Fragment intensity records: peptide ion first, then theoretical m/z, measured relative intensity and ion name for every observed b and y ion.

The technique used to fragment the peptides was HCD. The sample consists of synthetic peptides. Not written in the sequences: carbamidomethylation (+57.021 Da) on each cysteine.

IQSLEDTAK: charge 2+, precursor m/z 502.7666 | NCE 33
[891.442, 13] y8, [763.383, 100] y7, [676.351, 14] y6, [563.267, 24] y5, [434.225, 25] y4, [338.679, 2] y6 2+, [329.182, 5] b3, [319.198, 25] y3,
[242.150, 22] b2, [218.150, 13] y2, [147.113, 19] y1

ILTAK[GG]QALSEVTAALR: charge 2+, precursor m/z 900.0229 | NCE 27
[1572.870, 10] y14, [1440.806, 14] b13, [1400.786, 25] y12, [1169.652, 12] b10, [1158.648, 87] y11, [1040.610, 9] b9, [1030.589, 80] y10, [959.552, 59] y9,
[953.578, 41] b8, [846.468, 74] y8, [843.481, 31] y15 2+, [840.494, 30] b7, [786.939, 100] y14 2+, [769.457, 25] b6, [759.436, 21] y7, [736.415, 30] y13 2+,
[700.896, 48] y12 2+, [641.398, 34] b5, [630.393, 17] y6, [531.325, 24] y5, [430.277, 12] y4, [359.240, 25] y3, [328.223, 10] b3, [288.203, 11] y2,
[227.175, 13] b2, [175.119, 13] y1

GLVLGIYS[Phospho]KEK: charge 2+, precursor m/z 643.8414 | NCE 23
[1017.502, 51] y8, [904.418, 100] y7, [847.396, 19] y6, [734.312, 17] y5, [571.249, 8] y4, [558.789, 61] y9 2+, [553.371, 11] b6, [509.254, 54] y8 2+,
[440.287, 14] b5, [383.265, 20] b4, [276.155, 12] y2, [270.181, 100] b3, [171.113, 22] b2, [147.113, 23] y1

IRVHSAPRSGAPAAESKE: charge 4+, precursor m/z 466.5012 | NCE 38
[750.905, 3] b15 2+, [686.384, 7] b14 2+, [664.389, 4] b6, [650.865, 21] b13 2+, [634.304, 5] y6, [615.347, 4] b12 2+, [593.352, 2] b5, [566.820, 100] b11 2+,
[563.267, 9] y5, [531.302, 18] b10 2+, [506.320, 4] b4, [502.791, 1] b9 2+, [492.230, 5] y4, [459.275, 4] b8 2+, [378.216, 5] b11 3+, [369.261, 1] b3,
[366.182, 3] y7 2+, [363.187, 16] y3, [354.537, 2] b10 3+, [332.698, 2] b6 2+, [297.180, 5] b5 2+, [276.155, 14] y2, [270.192, 5] b2, [253.664, 5] b4 2+,
[148.060, 6] y1

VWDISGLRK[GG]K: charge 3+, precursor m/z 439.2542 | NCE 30
[1030.600, 6] y8, [915.573, 11] y7, [802.489, 46] y6, [715.457, 14] y5, [658.436, 2] y4, [608.844, 71] y9 2+, [545.352, 4] y3, [515.804, 100] y8 2+,
[458.290, 28] y7 2+, [401.748, 28] y6 2+, [401.182, 1] b3, [389.251, 2] y2, [358.232, 4] y5 2+, [286.155, 7] b2, [147.113, 2] y1

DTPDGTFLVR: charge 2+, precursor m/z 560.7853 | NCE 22
[904.489, 11] y8, [807.436, 2] y7, [692.409, 2] y6, [534.340, 1] y4, [452.748, 100] y8 2+, [217.082, 7] b2

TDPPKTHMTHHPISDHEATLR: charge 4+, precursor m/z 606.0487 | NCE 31
[1138.585, 16] y10, [941.952, 8] y16 2+, [928.448, 16] y8, [757.379, 4] y13 2+, [735.704, 96] y19 3+, [726.389, 12] y6, [706.855, 8] y12 2+, [703.353, 68] y18 3+,
[671.002, 12] y17 3+, [642.301, 8] b11 2+, [638.326, 20] y11 2+, [628.304, 12] y16 3+, [594.622, 8] y15 3+, [589.330, 28] y5, [569.796, 100] y10 2+, [521.270, 8] y9 2+,
[471.573, 8] y12 3+, [464.728, 12] y8 2+, [460.288, 28] y4, [425.886, 12] y11 3+, [389.251, 8] y3, [363.698, 16] y6 2+, [217.082, 36] b2, [175.119, 8] y1

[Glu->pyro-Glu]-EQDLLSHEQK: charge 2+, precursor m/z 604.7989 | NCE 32
[1062.485, 10] b9, [969.500, 9] y8, [934.427, 14] b8, [854.473, 9] y7, [805.384, 4] b7, [741.389, 55] y6, [628.305, 87] y5, [581.293, 4] b5,
[485.254, 11] y8 2+, [468.209, 44] b4, [427.740, 15] y7 2+, [404.214, 14] y3, [355.125, 100] b3, [275.171, 12] y2, [240.098, 30] b2, [147.113, 48] y1

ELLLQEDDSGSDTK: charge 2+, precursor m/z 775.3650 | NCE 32
[1307.596, 9] y12, [1194.512, 28] y11, [1081.428, 28] y10, [953.369, 42] y9, [824.327, 23] y8, [709.300, 15] y7, [597.760, 3] y11 2+, [594.273, 26] y6,
[541.218, 4] y10 2+, [507.241, 12] y5, [469.302, 4] b4, [450.219, 6] y4, [363.187, 6] y3, [356.218, 46] b3, [248.160, 22] y2, [243.134, 100] b2,
[147.113, 3] y1